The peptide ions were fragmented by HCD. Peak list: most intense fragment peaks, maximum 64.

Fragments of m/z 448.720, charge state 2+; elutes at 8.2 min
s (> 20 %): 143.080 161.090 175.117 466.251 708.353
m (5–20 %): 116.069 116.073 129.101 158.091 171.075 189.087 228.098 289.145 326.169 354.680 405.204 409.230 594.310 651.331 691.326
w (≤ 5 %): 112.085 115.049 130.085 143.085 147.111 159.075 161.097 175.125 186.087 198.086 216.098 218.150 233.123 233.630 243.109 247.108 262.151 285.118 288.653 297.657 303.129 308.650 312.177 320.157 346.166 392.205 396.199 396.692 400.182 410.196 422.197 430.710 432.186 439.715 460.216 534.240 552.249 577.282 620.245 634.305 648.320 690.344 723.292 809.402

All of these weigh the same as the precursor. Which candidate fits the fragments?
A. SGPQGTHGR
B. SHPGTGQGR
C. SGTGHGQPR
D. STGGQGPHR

Option D, STGGQGPHR. b and y ions matched to peaks: 3 for A, 3 for B, 8 for C and 15 for D.

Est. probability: 0.99
Fragment matches:
112.085,imm. R-NH3
115.049,int GG
158.091,y1-NH3
159.075,int TG
161.090,a2
171.075,b2-H2O
175.117,y1
186.087,int GQ
189.087,b2
198.086,int TGG-H2O
216.098,int TGG
228.098,b3-H2O
233.630,y4²⁺
243.109,int GGQ
285.118,b4-H2O
289.145,y5-NH3²⁺
297.657,y5²⁺
303.129,b4
312.177,y2
326.169,y6²⁺
346.166,y7-NH3²⁺
354.680,y7²⁺
392.205,y3-NH3
396.199,y8-H2O²⁺
396.692,y8-NH3²⁺
405.204,y8²⁺
409.230,y3
439.715,parent-H2O²⁺
466.251,y4
577.282,y5-NH3
594.310,y5
634.305,y6-NH3
651.331,y6
691.326,y7-NH3
708.353,y7
809.402,y8